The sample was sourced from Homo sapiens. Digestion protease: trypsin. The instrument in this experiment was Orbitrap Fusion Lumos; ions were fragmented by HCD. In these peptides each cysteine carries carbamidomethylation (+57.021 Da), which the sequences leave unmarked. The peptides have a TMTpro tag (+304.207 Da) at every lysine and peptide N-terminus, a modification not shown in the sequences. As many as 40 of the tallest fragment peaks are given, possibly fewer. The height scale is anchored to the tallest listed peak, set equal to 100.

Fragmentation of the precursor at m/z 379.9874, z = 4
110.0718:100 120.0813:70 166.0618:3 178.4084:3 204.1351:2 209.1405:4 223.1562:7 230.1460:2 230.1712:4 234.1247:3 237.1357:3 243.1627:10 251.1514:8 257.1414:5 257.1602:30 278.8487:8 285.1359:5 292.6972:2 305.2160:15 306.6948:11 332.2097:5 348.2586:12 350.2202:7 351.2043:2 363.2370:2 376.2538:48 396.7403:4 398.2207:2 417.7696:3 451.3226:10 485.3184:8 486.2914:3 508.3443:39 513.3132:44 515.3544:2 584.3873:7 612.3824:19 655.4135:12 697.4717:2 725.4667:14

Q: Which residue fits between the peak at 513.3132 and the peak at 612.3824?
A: The residue matching the gap of 99.0692 is valine (V), residue mass 99.0684.

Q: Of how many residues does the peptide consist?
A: Length: 8 residues.

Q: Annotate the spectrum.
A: 451.32 y(1), 508.34 y(2), 655.41 y(3), 396.74 y(4)++, 376.25 b(1), 513.31 b(2), 257.16 b(2)++, 612.38 b(3), 306.69 b(3)++, 725.47 b(4), 363.24 b(4)++, 348.26 a(1), 485.32 a(2), 584.39 a(3), 697.47 a(4), 209.14 internal HV-CO, 223.16 internal LH-CO, 237.14 internal HV, 251.15 internal LH, 257.14 internal HF-CO, 285.14 internal HF, 350.22 internal HVL, 398.22 internal LHF, 110.07 immonium H, 120.08 immonium F, 305.22 whole tag

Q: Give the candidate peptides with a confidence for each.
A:
1. AHVLHFGK, 99%

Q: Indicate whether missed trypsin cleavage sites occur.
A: No.